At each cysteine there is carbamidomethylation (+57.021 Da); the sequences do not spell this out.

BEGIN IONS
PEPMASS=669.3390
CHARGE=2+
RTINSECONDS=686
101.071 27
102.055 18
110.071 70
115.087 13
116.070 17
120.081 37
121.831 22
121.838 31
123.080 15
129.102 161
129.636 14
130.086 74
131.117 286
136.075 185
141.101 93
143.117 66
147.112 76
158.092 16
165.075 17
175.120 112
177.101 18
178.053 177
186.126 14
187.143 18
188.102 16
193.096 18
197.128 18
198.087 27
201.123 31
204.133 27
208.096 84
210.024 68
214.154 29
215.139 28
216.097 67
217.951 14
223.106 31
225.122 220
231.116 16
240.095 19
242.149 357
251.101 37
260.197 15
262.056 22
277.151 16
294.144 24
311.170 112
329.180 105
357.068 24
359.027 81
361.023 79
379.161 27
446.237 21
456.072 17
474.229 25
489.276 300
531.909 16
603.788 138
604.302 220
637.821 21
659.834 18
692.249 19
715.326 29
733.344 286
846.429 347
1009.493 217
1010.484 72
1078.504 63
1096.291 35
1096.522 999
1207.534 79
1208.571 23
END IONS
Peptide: IQSYLEDSNIR
Match confidence: 99%
Not ruled out: none
Mods: none
Formula: C57H92N16O21
Mass error: +0.9 ppm
Explained intensity: 66%
Protein match: DOCK family protein (zizC, Q554I8)
Protein positions: 1207-1217
Observed mass: 1336.663 Da
Identified fragments: Q immonium 101.07, E immonium 102.06, Y immonium 136.08, y1-NH3 158.09, y1 175.12, internal-QS-CO 188.10, internal-QS-H2O 198.09, a2 214.15, internal-QS 216.10, internal-SY-CO 223.11, b2-NH3 225.12, b2 242.15, internal-SY 251.10, internal-YL 277.15, y5-NH3++ 294.14, b3-H2O 311.17, b3 329.18, internal-QSY 379.16, b4-H2O 474.23, y4 489.28, y10-H2O++ 603.79, y5 604.30, y6 733.34, y7 846.43, y8 1009.49, y9-H2O 1078.50, y9 1096.52

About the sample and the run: The study covers Dictyostelium discoideum and Salmonella enterica subsp. enterica serovar Typhimurium str. 14028S. Experimental condition: fraction: gel slice 2. Digest: trypsin. Tandem mass spectra were obtained on Q Exactive by means of HCD fragmentation.